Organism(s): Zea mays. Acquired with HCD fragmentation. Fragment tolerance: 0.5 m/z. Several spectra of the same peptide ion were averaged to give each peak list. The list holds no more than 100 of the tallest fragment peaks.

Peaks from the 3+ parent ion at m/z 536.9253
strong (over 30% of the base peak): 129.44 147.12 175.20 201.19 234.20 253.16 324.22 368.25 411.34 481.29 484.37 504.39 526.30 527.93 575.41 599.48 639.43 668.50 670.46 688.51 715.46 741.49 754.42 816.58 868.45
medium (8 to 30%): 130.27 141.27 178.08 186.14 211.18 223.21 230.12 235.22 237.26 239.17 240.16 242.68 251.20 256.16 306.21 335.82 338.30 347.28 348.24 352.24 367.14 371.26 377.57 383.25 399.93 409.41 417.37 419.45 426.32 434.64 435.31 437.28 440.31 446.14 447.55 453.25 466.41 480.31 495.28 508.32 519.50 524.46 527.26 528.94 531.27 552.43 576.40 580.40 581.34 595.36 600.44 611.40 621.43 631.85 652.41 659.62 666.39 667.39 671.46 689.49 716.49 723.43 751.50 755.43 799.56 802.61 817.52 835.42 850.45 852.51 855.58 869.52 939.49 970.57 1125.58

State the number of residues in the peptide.
15 residues in total.

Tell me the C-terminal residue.
K, lysine.

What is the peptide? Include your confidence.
{"SSVHDIDNAADHLSK": "confident, 99%"}

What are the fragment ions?
y1 or a2	147.12
b2	175.20
y2	234.20
y9+++	324.22
y3	347.28
y7++	371.26
a4	383.25
b4	411.34
y4-H2O	466.41
y4	484.37
b5-H2O or y14+++	508.32
b5	526.30
b5 13C	527.26
precursor-H2O+++	531.27
y5-H2O	581.34
y5	599.48
y5 13C	600.44
a6	611.40
b6-H2O	621.43
b12++	631.85
b6	639.43
y6-H2O	652.41
y12++	668.50
y6	670.46
y6 13C	671.46
b13++	688.51
y7	741.49
b7	754.42
b7 13C	755.43
b8-H2O	850.45
y8	855.58
b8	868.45
b8 13C	869.52
b9	939.49
y9	970.57
b11	1125.58

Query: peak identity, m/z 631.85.
m/z 631.85 = b12++; the first 12 residues (SSVHDIDNAADH), charge 2+.

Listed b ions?
b2, b4, b5, b6, b7, b8, b9, b11, b12 and b13.

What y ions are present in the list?
y2, y3, y4, y5, y6, y7, y8, y9 and y12.